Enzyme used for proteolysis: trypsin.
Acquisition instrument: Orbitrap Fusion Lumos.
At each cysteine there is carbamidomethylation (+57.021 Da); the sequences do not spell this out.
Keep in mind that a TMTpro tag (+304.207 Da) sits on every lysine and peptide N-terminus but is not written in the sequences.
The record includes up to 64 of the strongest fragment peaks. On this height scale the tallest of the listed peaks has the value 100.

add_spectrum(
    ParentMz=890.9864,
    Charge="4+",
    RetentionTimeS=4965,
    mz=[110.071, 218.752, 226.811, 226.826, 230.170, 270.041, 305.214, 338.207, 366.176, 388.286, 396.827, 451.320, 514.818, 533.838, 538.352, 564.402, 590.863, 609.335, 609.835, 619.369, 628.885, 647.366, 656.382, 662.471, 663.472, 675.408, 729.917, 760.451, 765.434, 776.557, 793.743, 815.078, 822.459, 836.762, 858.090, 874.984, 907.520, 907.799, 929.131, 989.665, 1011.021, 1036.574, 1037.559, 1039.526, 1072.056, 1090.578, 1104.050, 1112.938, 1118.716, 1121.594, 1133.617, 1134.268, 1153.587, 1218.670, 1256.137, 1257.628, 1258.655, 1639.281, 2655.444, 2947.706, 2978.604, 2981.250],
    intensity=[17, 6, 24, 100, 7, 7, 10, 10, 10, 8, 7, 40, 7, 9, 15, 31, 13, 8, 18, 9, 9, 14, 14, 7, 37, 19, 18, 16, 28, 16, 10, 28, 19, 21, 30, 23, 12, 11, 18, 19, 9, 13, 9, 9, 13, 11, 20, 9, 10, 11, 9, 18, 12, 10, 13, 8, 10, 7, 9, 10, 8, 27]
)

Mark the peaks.
* 110.07 = Imm-H
* 305.21 = whole tag
* 366.18 = EVH internal
* 451.32 = y1
* 533.84 = b4++
* 564.40 = y2
* 590.86 = b5++
* 656.38 = b6++
* 663.47 = y3
* 729.92 = b7++
* 765.43 = b8++
* 776.56 = y4
* 815.08 = b16+++
* 822.46 = b9++
* 858.09 = b17+++
* 874.98 = precursor-CH4SO++++
* 929.13 = b19+++
* 989.67 = y6
* 1011.02 = b12++
* 1039.53 = b13++
* 1104.05 = b14++
* 1118.72 = y7
* 1153.59 = b15++

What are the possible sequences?
SKLENMFANM[Oxidation]TEGEVHEVNIVLK 0.99

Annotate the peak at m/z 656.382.
The ion b6++ accounts for m/z 656.382: the first 6 residues (SKLENM), charge 2+.

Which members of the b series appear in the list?
b4, b5, b6, b7, b8, b9, b12, b13, b14, b15, b16, b17 and b19.

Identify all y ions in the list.
y1, y2, y3, y4, y6 and y7.

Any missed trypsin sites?
After K2; 1 in total.